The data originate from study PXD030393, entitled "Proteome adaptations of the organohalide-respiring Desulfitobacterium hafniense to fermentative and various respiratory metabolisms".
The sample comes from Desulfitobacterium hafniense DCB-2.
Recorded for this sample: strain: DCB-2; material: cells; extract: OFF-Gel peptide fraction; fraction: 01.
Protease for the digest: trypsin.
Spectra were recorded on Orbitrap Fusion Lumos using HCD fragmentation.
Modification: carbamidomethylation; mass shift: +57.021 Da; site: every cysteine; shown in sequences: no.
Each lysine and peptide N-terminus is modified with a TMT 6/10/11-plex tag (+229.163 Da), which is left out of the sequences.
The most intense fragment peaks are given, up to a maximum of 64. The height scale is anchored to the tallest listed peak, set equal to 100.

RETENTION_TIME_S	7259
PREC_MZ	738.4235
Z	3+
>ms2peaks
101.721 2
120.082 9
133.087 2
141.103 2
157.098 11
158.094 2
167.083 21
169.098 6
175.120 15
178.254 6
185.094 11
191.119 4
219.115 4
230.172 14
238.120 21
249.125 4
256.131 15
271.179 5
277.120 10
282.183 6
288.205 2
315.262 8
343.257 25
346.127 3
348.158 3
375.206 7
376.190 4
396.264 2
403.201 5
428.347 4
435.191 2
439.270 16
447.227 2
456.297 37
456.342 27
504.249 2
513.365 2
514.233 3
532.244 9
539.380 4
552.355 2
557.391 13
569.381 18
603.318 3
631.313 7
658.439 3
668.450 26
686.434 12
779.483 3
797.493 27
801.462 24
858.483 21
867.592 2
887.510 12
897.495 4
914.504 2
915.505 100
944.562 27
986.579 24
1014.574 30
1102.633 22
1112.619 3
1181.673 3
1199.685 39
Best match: LITEDGGVPSAFEVIPALR - 99%
Elemental formula: C98[13C]4H166N23[15N]O30 | Calculated mass: 2212.2306 Da | Mass error: +8.1 ppm | Intensity explained: 96% | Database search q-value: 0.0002 | Protein: DEAD/DEAH box helicase domain protein (Dhaf_0631, B8FV51) | Position in protein: 1687-1705 | Organism: Desulfitobacterium hafniense | Precursor neutral mass: 2212.249 Da | Stretches of unproven order: S10-A11, P16-A17
Ion assignments: y1+ = 175.120; y2+ = 288.205; y4+ = 456.297; y5+ = 569.381; y6+ = 668.450; y7+ = 797.493; y8+ = 944.562; y10+ = 1102.633; y11+ = 1199.685; b1+ = 343.257; b2+ = 456.342; b3+ = 557.391; b4+ = 686.434; b5+ = 801.462; b6+ = 858.483; b7+ = 915.505; b8+ = 1014.574; y1-NH3+ = 158.094; y2-NH3+ = 271.179; y4-NH3+ = 439.270; y5-NH3+ = 552.355; y7-H2O+ = 779.483; y11-H2O+ = 1181.673; b3-H2O+ = 539.380; b7-H2O+ = 897.495; a1+ = 315.262; a2+ = 428.347; a4+ = 658.439; a7+ = 887.510; a8+ = 986.579; PA-CO internal = 141.103; GV internal = 157.098; PS-H2O internal = 167.083; PA internal = 169.098; PS internal = 185.094; AF-CO internal = 191.119; AF internal = 219.115; PSA-H2O internal = 238.120; FE-CO internal = 249.125; PSA internal = 256.131; FE internal = 277.120; IPA internal = 282.183; TED internal = 346.127; AFE internal = 348.158; FEV internal = 376.190; PSAF internal = 403.201; SAFE internal = 435.191; AFEV internal = 447.227; PSAFE internal = 532.244; PSAFEV internal = 631.313; imm F = 120.082; tag ion = 230.172